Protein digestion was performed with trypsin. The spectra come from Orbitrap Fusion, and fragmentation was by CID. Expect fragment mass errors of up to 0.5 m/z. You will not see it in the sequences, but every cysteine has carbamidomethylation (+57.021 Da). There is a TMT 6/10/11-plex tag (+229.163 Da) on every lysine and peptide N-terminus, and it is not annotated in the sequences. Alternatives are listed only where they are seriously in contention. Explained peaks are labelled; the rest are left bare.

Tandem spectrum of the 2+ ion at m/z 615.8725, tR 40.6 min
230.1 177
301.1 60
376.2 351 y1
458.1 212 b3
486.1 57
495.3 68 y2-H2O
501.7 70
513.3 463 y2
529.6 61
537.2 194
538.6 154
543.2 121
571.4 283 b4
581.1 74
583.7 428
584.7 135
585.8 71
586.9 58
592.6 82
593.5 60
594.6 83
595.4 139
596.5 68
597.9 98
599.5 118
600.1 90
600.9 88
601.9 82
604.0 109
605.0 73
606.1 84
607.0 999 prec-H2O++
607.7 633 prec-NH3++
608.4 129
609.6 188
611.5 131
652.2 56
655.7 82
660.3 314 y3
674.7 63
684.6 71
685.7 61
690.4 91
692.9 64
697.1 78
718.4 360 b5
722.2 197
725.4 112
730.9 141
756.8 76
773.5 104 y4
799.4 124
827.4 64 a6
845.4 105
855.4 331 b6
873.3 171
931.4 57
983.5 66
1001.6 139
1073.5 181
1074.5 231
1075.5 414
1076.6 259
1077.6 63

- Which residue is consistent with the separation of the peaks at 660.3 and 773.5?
  The separation is 113.2, consistent with leucine or isoleucine (L/I) at residue mass 113.1.

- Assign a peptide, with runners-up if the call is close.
  1) GGNIFHK: secure, 98%

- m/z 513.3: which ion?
  Peak at m/z 513.3, assigned y2: the last 2 residues (HK), charge 1+.

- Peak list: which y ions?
  y1, y2, y3 and y4.

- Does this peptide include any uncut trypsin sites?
  There are none.